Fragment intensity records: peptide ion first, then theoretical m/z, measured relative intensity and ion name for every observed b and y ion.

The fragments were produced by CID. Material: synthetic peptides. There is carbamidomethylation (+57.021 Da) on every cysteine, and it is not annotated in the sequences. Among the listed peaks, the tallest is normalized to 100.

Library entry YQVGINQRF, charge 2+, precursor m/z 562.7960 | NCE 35
166.086 1% y1; 292.129 77% b2;
322.187 5% y2; 339.190 1% y5(2+);
391.198 27% b3; 417.235 13% y7(2+);
448.219 3% b4; 450.246 7% y3;
480.257 16% b8(2+); 481.264 4% y8(2+);
564.289 1% y4; 675.346 2% b6;
677.373 8% y5; 734.394 84% y6;
803.405 2% b7; 833.463 100% y7;
959.506 1% b8; 961.521 1% y8

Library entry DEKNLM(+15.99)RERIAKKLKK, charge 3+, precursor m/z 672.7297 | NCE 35
244.111 4% b4(2+); 245.077 2% b2;
275.208 2% y2; 358.263 3% y6(2+);
373.172 2% b3; 374.171 3% b6(2+);
388.292 1% y3; 452.221 1% b7(2+);
487.215 4% b4; 516.387 2% y4;
516.743 2% b8(2+); 557.377 4% y9(2+);
594.793 8% b9(2+); 600.299 9% b5;
644.482 20% y5; 651.335 36% b10(2+);
708.945 18% y11(2+); 715.519 5% y6;
747.334 8% b6; 750.901 3% b12(2+);
765.487 24% y12(2+); 814.949 5% b13(2+);
822.509 7% y13(2+); 828.603 3% y7;
871.491 3% b14(2+); 886.556 100% y14(2+);
903.435 2% b7; 935.538 5% b15(2+);
951.078 2% y15(2+); 984.704 1% y8;
1032.478 1% b8; 1113.747 1% y9;
1188.579 1% b9; 1269.848 1% y10;
1301.663 1% b10; 1416.883 1% y11;
1644.010 1% y13; 1741.974 1% b14

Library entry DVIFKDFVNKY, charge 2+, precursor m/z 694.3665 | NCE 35
215.103 22% b2; 302.179 1% b5(2+);
310.176 17% y2; 328.187 32% b3;
393.195 1% y6(2+); 424.219 20% y3;
433.226 1% b7(2+); 457.243 5% y7(2+);
475.255 12% b4; 523.287 8% y4;
530.777 30% y8(2+); 587.319 100% y9(2+);
603.350 9% b5; 603.830 9% b10(2+);
636.853 57% y10(2+); 670.356 38% y5;
718.377 33% b6; 785.383 36% y6;
865.445 15% b7; 913.478 40% y7;
964.514 37% b8; 1060.546 62% y8;
1078.557 25% b9; 1173.630 14% y9;
1206.652 6% b10; 1272.699 1% y10

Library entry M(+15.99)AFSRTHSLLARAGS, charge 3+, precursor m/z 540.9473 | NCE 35
163.071 1% y2; 219.080 13% b2;
231.127 1% y5(2+); 234.108 1% y3;
287.669 1% y6(2+); 305.144 1% b5(2+);
344.211 1% y7(2+); 355.668 4% b6(2+);
366.148 13% b3; 390.210 6% y4;
424.198 35% b7(2+); 453.180 1% b4;
456.257 7% y9(2+); 461.247 50% y5;
467.714 51% b8(2+); 524.256 35% b9(2+);
574.331 86% y6; 580.798 20% b10(2+);
584.831 9% y11(2+); 609.281 3% b5;
616.316 5% b11(2+); 628.347 44% y12(2+);
687.415 49% y7; 694.367 15% b12(2+);
701.881 100% y13(2+); 710.329 7% b6;
737.400 38% y14(2+); 758.396 5% b14(2+);
774.447 64% y8; 847.388 9% b7;
911.506 1% y9; 934.420 1% b8;
1012.553 1% y10; 1047.504 1% b9;
1160.588 1% b10; 1168.655 1% y11